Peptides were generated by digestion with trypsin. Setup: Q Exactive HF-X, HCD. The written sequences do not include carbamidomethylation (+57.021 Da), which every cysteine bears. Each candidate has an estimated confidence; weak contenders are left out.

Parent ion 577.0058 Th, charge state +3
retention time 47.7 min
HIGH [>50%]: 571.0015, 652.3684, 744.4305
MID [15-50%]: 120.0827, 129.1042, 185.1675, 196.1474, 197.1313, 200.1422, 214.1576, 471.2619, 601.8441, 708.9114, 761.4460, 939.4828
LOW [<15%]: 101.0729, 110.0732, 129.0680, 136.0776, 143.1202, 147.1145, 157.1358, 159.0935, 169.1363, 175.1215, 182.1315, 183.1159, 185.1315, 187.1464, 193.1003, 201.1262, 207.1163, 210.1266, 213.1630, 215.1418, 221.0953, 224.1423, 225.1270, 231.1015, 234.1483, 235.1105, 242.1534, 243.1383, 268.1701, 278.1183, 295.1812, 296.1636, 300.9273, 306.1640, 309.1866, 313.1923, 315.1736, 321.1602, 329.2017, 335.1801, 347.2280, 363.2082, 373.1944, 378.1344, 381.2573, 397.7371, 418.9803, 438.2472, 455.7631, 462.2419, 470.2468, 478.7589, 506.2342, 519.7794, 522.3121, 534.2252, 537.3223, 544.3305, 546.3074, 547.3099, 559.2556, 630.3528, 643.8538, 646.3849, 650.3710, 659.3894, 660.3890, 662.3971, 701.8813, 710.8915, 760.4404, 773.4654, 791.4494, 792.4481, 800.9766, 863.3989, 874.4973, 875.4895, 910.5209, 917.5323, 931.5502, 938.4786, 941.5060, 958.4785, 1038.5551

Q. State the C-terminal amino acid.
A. Arginine, written R.

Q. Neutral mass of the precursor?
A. 1727.996 Da, i.e. (m/z − 1.00728) × 3.

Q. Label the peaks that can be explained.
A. {"175.12": "y1", "522.31": "y4", "650.37": "y5", "917.53": "y8", "537.32": "y9²⁺", "601.84": "y10²⁺", "652.37": "y11²⁺", "708.91": "y12²⁺", "744.43": "y13²⁺", "800.98": "y14²⁺", "242.15": "b2", "313.19": "b3", "321.16": "y2-NH3", "643.85": "y11-NH3²⁺", "224.14": "b2-H2O", "225.13": "b2-NH3", "295.18": "b3-H2O", "296.16": "b3-NH3", "397.74": "b7-H2O²⁺", "101.07": "a1", "214.16": "a2", "571.00": "prec-H2O³⁺", "157.14": "int LA-CO", "185.13": "int LA", "187.15": "int IT-CO", "197.13": "int IT-H2O", "215.14": "int IT", "231.10": "int TE", "268.17": "int PGL", "136.08": "immonium Y"}

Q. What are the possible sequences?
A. QLAITERPGLQALYR (99%)
Likely co-fragmented peptide: GYGITLGNSLR, charge 2, m/z 575.82; its peaks: b2 221.10, b3 278.12, y5 546.31, y6 659.39, y7 760.44